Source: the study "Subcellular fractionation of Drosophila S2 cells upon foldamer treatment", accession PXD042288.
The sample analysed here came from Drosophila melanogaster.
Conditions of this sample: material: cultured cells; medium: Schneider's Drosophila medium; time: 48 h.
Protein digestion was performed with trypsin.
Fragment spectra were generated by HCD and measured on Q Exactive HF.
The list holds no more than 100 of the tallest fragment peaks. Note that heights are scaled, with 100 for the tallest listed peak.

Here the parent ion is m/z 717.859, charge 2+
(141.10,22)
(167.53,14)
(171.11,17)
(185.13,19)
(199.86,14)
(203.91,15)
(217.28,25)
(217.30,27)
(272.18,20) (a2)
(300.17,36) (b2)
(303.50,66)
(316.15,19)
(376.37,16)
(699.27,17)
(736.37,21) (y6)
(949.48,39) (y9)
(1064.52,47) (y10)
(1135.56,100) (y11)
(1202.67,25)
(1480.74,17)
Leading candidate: LWADGGVQQSFAR (90%)
Mods: none
Formula: C64H95N19O19
Calculated mass: 1433.7052 Da
Intensity explained: 46%
Bond coverage: 4 of 12
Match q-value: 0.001
Species: Drosophila melanogaster
Measured neutral mass: 1433.703 Da